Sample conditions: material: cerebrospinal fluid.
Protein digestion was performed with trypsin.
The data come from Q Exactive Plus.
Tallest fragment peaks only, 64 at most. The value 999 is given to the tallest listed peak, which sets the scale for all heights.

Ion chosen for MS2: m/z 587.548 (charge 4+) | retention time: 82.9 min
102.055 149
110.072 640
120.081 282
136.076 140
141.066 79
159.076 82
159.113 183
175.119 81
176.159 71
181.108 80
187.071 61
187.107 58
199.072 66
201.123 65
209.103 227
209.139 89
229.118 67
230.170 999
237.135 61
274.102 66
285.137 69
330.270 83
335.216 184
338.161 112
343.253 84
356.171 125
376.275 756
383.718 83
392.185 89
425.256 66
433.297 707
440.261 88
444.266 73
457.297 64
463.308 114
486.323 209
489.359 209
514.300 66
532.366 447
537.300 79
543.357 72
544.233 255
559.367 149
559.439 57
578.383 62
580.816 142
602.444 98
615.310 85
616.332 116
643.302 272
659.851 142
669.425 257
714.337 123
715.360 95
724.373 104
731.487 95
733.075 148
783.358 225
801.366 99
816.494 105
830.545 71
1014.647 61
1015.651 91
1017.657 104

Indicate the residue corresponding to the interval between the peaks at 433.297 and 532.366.
The spacing of 99.069 matches valine (V), whose residue mass is 99.068.

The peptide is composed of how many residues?
Residue count: 21.

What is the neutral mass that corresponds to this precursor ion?
(m/z − 1.00728) × 4 = 2346.163 Da.

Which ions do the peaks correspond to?
y1: 376.275
y2: 433.297
y3: 532.366
y4: 669.425
y4^2+: 335.216
y5: 816.494
y6^2+: 444.266
y8^2+: 537.300
y9^2+: 580.816
y10^2+: 616.332
y11^2+: 659.851
y12^2+: 724.373
b2: 209.103
b3: 356.171
b5: 544.233
b6: 643.302
b7: 714.337
b8: 801.366
y12-18^2+: 715.360
b3-18: 338.161
b8-18: 783.358
b8-18^2+: 392.185
a2: 181.108
a6: 615.310
int AS-18: 141.066
int AS: 159.076
int SV-28: 159.113
int GE: 187.071
int SV: 187.107
int VE-28: 201.123
int HV-28: 209.139
int VE: 229.118
int HV: 237.135
int SGE: 274.102
int FH: 285.137
imm. E: 102.055
imm. H: 110.072
imm. F: 120.081
cleaved tag: 230.170

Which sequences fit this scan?
HAFMGVASVESASGEAFHVGK[TMT6plex]
Estimated confidence: confident, 99%

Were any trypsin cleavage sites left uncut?
No missed cleavages.

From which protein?
Alpha-2-HS-glycoprotein (AHSG, A0A8C0P2U0), residues 316 to 336.

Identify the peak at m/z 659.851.
m/z 659.851 corresponds to y11^2+, i.e. the last 11 residues (SASGEAFHVGK), charge 2+.